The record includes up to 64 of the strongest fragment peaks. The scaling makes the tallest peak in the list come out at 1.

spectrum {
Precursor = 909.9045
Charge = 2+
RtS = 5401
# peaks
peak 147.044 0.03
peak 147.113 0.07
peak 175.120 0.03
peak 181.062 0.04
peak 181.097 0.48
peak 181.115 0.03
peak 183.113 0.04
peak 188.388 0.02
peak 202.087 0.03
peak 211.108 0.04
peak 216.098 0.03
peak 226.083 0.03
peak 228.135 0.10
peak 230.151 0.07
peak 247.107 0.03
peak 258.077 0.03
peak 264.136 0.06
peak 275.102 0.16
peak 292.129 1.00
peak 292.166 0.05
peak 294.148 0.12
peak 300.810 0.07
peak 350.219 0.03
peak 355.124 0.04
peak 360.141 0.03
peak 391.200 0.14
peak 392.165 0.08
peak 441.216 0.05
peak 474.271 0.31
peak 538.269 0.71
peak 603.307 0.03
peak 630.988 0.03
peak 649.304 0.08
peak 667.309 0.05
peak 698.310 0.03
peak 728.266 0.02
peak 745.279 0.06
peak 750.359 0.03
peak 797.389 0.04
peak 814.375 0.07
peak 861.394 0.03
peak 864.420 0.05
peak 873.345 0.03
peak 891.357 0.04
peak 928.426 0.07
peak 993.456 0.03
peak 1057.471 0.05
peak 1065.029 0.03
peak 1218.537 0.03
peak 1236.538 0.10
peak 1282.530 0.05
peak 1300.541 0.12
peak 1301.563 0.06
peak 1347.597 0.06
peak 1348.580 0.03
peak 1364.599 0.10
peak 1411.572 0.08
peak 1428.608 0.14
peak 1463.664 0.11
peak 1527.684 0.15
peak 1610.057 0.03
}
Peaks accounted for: 147.113 (y1) | 228.135 (internal QV) | 230.151 (y2-CH4SO) | 264.136 (a2) | 275.102 (b2-NH3) | 292.129 (b2) | 294.148 (y2) | 391.200 (b3) | 392.165 (internal PFM[Oxidation]) | 441.216 (y3) | 474.271 (y4-CH4SO) | 538.269 (y4) | 649.304 (y5-H2O) | 667.309 (y5) | 814.375 (y6) | 864.420 (y7-CH4SO) | 928.426 (y7) | 1057.471 (y8) | 1282.530 (y10-H2O) | 1300.541 (y10) | 1411.572 (y11-NH3) | 1428.608 (y11) | 1527.684 (y12)
Best match: YQVQS[Formyl]QENFEPFM[Oxidation]K
Match probability: 0.90
Precursor mass error: +0.8 ppm
Protein: Fatty acid-binding protein, liver (Fabp1, P02692)
Location: 7-20
Stretches of unproven order: Y1-Q2, S5-Q6

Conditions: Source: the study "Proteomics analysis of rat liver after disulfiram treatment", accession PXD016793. The sample was obtained from Rattus norvegicus. Sample conditions: strain: Sprague-Dawley; material: liver; treatment: none (standard diet alone); dose: 0 mg/kg body weight; medium: standard diet; time: 12 weeks. For digestion, trypsin was used. Peptides were fragmented with HCD and the spectra were recorded on Q Exactive.